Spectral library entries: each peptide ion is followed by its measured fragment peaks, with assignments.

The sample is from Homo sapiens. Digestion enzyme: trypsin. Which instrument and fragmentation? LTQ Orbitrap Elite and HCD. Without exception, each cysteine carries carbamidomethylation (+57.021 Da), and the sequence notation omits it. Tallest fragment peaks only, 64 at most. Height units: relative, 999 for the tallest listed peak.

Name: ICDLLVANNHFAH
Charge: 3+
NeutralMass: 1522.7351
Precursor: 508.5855
mz_values: [120.080, 129.102, 131.118, 133.043, 136.075, 156.076, 157.133, 159.091, 175.118, 185.054, 185.165, 199.181, 201.103, 201.123, 213.160, 227.114, 227.175, 229.118, 230.057, 240.067, 246.127, 248.071, 257.094, 274.122, 276.064, 298.138, 342.206, 361.149, 366.150, 367.157, 374.180, 389.148, 395.160, 405.684, 409.199, 437.191, 455.217, 474.235, 502.232, 511.237, 511.760, 536.254, 556.264, 557.260, 567.236, 584.256, 625.283, 638.269, 655.291, 666.293, 683.324, 684.319, 739.324, 754.362, 793.338, 810.360, 821.349, 867.448, 892.416, 909.433, 911.452, 920.398, 1022.526, 1023.511]
intensity_values: [81, 125, 460, 296, 89, 475, 197, 92, 90, 94, 160, 87, 49, 437, 54, 118, 77, 527, 98, 48, 102, 68, 81, 141, 779, 47, 182, 90, 65, 106, 132, 999, 62, 169, 47, 72, 220, 61, 218, 168, 133, 90, 132, 49, 94, 277, 114, 63, 232, 54, 135, 71, 228, 162, 139, 752, 50, 95, 49, 504, 61, 50, 241, 126]
label: ["imm(F)", null, null, "imm(C(cam))", null, "y1", null, null, null, null, "int LV-CO", "int LL-CO", null, "int DL-CO", "int LV", "y2", "int LL", "int DL", null, null, "a2", "int CD-CO", null, "b2", "int CD", null, null, "a3", "int NNH", null, "y3", "b3", null, "y7^2", null, "int ANNH", "y8^2", "a4", "b4", "y4", "y9^2", null, null, null, null, null, "y5", null, null, null, null, null, "y6", null, "y7-NH3", "y7", null, null, null, "y8", null, null, null, null]
Match probability: 99%

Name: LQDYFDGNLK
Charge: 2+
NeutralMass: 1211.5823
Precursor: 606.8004
mz_values: [120.081, 129.102, 130.065, 130.086, 131.118, 136.075, 143.120, 147.113, 159.092, 166.085, 172.072, 175.119, 197.127, 208.097, 214.154, 216.097, 225.123, 242.150, 242.179, 244.092, 251.102, 255.144, 260.197, 263.102, 272.173, 279.095, 279.131, 287.099, 357.174, 374.238, 426.172, 431.260, 434.164, 536.722, 541.248, 546.290, 556.709, 589.811, 636.248, 676.319, 693.356, 774.297, 786.406, 825.340, 841.322, 856.417, 914.466, 936.375, 953.421, 954.413, 971.442, 1082.472, 1100.509]
intensity_values: [502, 211, 73, 87, 909, 428, 53, 190, 118, 68, 69, 113, 63, 180, 102, 51, 272, 371, 65, 212, 146, 44, 147, 79, 134, 134, 88, 86, 158, 84, 56, 523, 70, 56, 140, 418, 56, 47, 59, 67, 524, 54, 112, 82, 53, 467, 198, 75, 58, 67, 999, 344, 56]
label: ["imm(F)", "y1-H2O", null, "y1-NH3", null, "imm(Y)", null, "y1", null, null, "int GN", null, null, null, "a2", "int QD-CO", "b2-NH3", "b2", null, "int QD", "int DY-CO", null, "y2", "int FD", null, "int DY", null, "int DGN", "b3", "y3", null, "y4", "int FDGN", null, "y9-H2O^2", "y5", null, null, null, "y6-NH3", "y6", null, null, null, null, "y7", null, "b8-NH3", "y8-H2O", "y8-NH3", "y8", "y9-NH3", null]
Match probability: 99%

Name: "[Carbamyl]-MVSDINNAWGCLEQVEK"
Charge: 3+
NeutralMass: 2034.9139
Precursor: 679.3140
mz_values: [129.102, 130.065, 130.086, 132.081, 133.043, 147.058, 147.113, 159.091, 175.053, 187.087, 201.123, 203.066, 203.121, 218.059, 228.135, 229.094, 240.133, 258.144, 274.122, 276.156, 284.122, 300.130, 302.135, 331.142, 342.175, 371.191, 375.224, 404.139, 430.191, 433.173, 458.168, 460.183, 476.181, 485.269, 486.267, 503.282, 527.208, 528.239, 544.233, 588.249, 589.258, 597.261, 598.249, 615.271, 626.272, 632.323, 687.309, 697.313, 714.336, 745.407, 746.423, 757.316, 774.334, 845.377, 871.366, 873.391, 888.384, 905.438, 962.460, 1148.540, 1219.564, 1220.594, 1333.623, 1334.612]
intensity_values: [64, 89, 55, 56, 38, 514, 120, 630, 999, 39, 83, 40, 113, 51, 60, 122, 45, 94, 231, 85, 50, 104, 86, 38, 45, 42, 113, 39, 38, 45, 44, 47, 72, 47, 65, 127, 77, 72, 58, 45, 45, 41, 85, 140, 42, 176, 43, 49, 66, 145, 61, 44, 46, 79, 42, 47, 57, 147, 740, 449, 73, 55, 39, 41]
label: ["y1-H2O", null, "y1-NH3", null, "imm(C(cam))", "a1", "y1", "imm(W)", "b1", null, null, "int SD", null, "int GC", "int IN", "int NN", null, "y2-H2O", "b2", "y2", "int VSD-H2O", "int NNA", "int VSD", "int GCL", "int INN", "int LEQ", "y3", "int WGC", "int SDIN", null, "b4-H2O", "int GCLE", "b4", "y4-H2O", null, "y4", null, null, null, null, "b5", null, null, null, null, "y5", null, null, null, "y6", null, null, null, null, "b8-NH3", "y15-NH3^2", "b8", "y7", "y8", "y9", null, null, "y11", null]
Match probability: 90%